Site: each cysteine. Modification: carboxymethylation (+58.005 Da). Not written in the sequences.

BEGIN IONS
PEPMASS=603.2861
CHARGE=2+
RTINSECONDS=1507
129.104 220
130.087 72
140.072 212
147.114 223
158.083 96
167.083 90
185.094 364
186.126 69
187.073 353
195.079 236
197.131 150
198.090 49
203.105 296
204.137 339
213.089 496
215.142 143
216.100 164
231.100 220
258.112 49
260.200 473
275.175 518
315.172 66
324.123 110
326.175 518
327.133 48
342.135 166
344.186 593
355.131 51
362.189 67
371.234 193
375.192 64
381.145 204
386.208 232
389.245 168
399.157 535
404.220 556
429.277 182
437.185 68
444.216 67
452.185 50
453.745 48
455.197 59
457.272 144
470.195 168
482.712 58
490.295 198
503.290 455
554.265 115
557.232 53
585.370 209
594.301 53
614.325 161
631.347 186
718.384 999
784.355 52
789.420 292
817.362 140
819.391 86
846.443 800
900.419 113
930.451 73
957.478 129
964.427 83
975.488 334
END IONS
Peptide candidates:
* ETEGASQVEAGK - 99%
Monoisotopic mass: 1204.5572 Da | Precursor mass error: +0.4 ppm | Matched intensity: 60% | Order taken from the database: E1-T2
Marked peaks: 147.114 is y1 +K; 204.137 is y2 +G; 275.175 is y3 +A; 404.220 is y4 +E; 503.290 is y5 +V; 631.347 is y6 +Q; 718.384 is y7 +S; 789.420 is y8 +A; 846.443 is y9 +G; 975.488 is y10 +E; 231.100 is b2 +ET; 129.104 is y1-H2O; 130.087 is y1-NH3; 186.126 is y2-H2O; 386.208 is y4-H2O; 614.325 is y6-NH3; 957.478 is y10-H2O; 213.089 is b2-H2O; 342.135 is b3-H2O; 399.157 is b4-H2O; 470.195 is b5-H2O; 557.232 is b6-H2O; 784.355 is b8-H2O; 203.105 is a2; 187.073 is int. EG; 198.090 is int. SQ-H2O; 216.100 is int. SQ; 258.112 is int. EGA; 315.172 is int. SQV; 444.216 is int. SQVE

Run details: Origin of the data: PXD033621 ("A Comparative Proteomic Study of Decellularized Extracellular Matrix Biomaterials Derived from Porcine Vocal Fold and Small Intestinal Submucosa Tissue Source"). The origin of the sample is Sus scrofa. Sample conditions: material: small intestinal submucosa; treatment: decellularized (commercial). Enzymatic digestion was performed using trypsin. MS/MS acquired on Orbitrap Fusion.